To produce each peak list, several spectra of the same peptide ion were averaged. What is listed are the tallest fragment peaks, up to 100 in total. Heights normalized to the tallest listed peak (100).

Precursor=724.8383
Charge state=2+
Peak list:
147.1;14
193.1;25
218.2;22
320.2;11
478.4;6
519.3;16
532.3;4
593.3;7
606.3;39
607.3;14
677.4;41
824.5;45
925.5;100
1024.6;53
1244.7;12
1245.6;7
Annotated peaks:
y1	147.1
y2	218.2
y5	519.3
y6	606.3
y7	677.4
y8	824.5
y9	925.5
y10	1024.6
y12	1244.7
y12 isotope	1245.6
Best match: GFGYVTFASADDAK (0.99)
Mods: none; Molecular formula: C66H93N15O22; Theoretical neutral mass: 1447.6620 Da; Intensity explained: 84%; Cleavages seen: 9 of 13; Order not fixed by the main ion series: G1-F2, G3-Y4, A10-D12

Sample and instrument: Material from Zea mays was analysed. Fragmentation was done with HCD. Fragment m/z values are accurate only to about 0.5.